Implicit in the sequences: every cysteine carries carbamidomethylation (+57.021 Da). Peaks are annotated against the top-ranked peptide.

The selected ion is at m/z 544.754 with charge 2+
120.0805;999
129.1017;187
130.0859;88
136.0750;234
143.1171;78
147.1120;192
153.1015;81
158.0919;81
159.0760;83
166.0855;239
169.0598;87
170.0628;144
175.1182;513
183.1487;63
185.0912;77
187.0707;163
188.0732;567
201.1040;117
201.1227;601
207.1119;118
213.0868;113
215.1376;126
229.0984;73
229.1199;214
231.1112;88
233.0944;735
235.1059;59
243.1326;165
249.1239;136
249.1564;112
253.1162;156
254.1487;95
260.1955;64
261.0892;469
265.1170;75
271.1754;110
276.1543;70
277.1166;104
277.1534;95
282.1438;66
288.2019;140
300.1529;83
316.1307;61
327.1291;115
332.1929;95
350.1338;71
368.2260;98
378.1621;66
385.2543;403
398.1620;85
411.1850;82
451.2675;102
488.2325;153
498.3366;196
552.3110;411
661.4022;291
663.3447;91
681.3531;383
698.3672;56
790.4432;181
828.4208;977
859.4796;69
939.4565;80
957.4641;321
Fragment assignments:
175.1182: y1 +R
288.2019: y2 +L
451.2675: y3 +Y
552.3110: y4 +T
681.3531: y5 +E
828.4208: y6 +F
957.4641: y7 +E
261.0892: b2 +ME
158.0919: y1-NH3
271.1754: y2-NH3
663.3447: y5-H2O
939.4565: y7-H2O
233.0944: a2
249.1239: internal EF-CO
249.1564: internal YL-CO
265.1170: internal TY
277.1166: internal EF
277.1534: internal YL
378.1621: internal FET
120.0805: imm. F
136.0750: imm. Y
Possible sequences:
1. MEFETYLR - 99%
Chemical formula: C49H73N11O15S | Share of listed intensity explained: 50% | Backbone bonds with an ion: 7 of 7 | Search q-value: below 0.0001 | Organism: Mus musculus | Stretches of unproven order: none

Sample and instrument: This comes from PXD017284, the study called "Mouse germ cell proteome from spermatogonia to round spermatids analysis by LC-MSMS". Material from Mus musculus was analysed. Experimental condition: material: male germ cells; fraction: fraction 1. enzyme=trypsin. The instrument in this experiment was Q Exactive HF; ions were fragmented by HCD.